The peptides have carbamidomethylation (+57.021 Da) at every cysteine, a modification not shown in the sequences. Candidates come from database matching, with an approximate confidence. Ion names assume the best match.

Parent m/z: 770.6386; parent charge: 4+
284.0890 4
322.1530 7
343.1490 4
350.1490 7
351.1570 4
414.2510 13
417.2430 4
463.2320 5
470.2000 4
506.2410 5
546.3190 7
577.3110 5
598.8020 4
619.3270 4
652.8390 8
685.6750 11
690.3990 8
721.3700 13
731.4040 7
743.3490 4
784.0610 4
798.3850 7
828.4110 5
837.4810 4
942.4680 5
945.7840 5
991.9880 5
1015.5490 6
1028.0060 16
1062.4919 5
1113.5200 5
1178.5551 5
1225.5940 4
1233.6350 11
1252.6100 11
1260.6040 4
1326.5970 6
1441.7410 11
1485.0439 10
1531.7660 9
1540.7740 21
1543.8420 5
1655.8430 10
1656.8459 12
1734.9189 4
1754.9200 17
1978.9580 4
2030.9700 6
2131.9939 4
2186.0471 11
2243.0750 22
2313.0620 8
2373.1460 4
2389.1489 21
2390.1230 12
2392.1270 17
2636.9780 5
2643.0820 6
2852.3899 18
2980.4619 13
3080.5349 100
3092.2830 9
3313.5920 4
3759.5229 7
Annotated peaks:
2243.0750	y21
1540.7740	y14
2389.1489	b21-NH3
2852.3899	y25
1754.9200	y16
1028.0060	y19^2
2980.4619	y26
414.2510	b3
721.3700	y13^2
2390.1230	y22
1656.8459	y15 iso1
1233.6350	y11
685.6750	y19^3
1441.7410	y13
2186.0471	y20
1655.8430	y15
652.8390	y12^2
690.3990	b5
350.1490	WY internal
731.4040	y7
322.1530	WY-CO internal
546.3190	y5
1015.5490	y9
463.2320	WYL internal
828.4110	y15^2
942.4680	y17^2
577.3110	b4
1113.5200	y21-NH3^2
837.4810	b6
2373.1460	y22-NH3
598.8020	b10^2
Best match: VKWYLFGMGNEVDVHAAFFHGQALTNK
Conf.: 0.99
Mods: none
Molecular formula: C144H207N37O37S
Theoretical neutral mass: 3078.5174 Da
Protein: Ceruloplasmin (CP, P00450)
Position in protein: 281-307
Taxon: Homo sapiens

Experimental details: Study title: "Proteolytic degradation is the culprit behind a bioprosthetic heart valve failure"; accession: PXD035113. The sample was prepared from Homo sapiens. The proteins underwent trypsin digestion. MS/MS acquired on maXis.